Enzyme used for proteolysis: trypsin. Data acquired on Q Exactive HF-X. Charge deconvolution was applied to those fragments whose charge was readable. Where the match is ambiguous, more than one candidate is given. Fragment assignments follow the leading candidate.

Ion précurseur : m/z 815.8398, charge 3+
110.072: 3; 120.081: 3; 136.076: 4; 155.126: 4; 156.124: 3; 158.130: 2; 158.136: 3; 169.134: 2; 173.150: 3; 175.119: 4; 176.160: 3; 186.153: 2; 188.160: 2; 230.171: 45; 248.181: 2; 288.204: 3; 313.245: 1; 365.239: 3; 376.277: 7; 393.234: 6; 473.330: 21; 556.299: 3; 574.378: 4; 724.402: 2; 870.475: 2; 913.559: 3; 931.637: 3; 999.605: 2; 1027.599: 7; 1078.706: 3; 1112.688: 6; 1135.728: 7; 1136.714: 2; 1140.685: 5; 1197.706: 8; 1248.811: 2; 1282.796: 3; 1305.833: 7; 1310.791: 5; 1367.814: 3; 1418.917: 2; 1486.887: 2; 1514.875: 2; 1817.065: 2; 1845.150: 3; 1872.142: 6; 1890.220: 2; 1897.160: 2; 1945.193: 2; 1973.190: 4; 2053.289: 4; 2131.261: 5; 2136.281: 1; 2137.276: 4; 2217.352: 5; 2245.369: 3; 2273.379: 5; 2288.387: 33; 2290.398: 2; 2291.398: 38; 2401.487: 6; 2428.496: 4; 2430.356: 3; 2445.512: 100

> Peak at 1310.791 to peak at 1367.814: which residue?
Here the gap is 57.023, a match for glycine (G) with its residue mass of 57.021.

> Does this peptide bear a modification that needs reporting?
Yes. What should be reported: a TMT 6/10/11-plex tag on the N-terminus, a TMT 6/10/11-plex tag on K3, a TMT 6/10/11-plex tag on K10 and a TMT 6/10/11-plex tag on K13.

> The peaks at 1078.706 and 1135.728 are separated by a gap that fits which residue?
Between the peaks lies a gap of 57.022, matching glycine (G), for which the residue mass is 57.021.

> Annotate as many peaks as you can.
y1 at 376.277, y2 at 473.330, y3 at 574.378, y4 at 931.637, y5 at 1078.706, y6 at 1135.728, y7 at 1248.811, y8 at 1305.833, y9 at 1418.917, y11 at 1890.220, y12 at 2053.289, b1 at 393.234, b2 at 556.299, b3 at 913.559, b4 at 1027.599, b5 at 1140.685, b6 at 1197.706, b7 at 1310.791, b8 at 1367.814, b9 at 1514.875, b10 at 1872.142, b11 at 1973.190, a1 at 365.239, a4 at 999.605, a5 at 1112.688, a7 at 1282.796, a9 at 1486.887, a11 at 1945.193, precursor at 2445.512, imm F at 120.081, imm Y at 136.076, tag ion at 230.171

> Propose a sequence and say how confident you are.
[+229.1629]-YYK[+229.1629]NIGLGFK[+229.1629]TPK[+229.1629]
Conf.: 0.99
Could also be: none

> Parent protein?
Small ribosomal subunit protein uS17 (RPS11, P62280), residues 36 to 48.

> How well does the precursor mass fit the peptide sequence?
Since the calculated m/z is 815.8395, the error works out to +0.4 ppm.

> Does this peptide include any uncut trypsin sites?
Cleavage did not occur after K3 and K10; the total is 2.

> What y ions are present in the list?
y1, y2, y3, y4, y5, y6, y7, y8, y9, y11 and y12.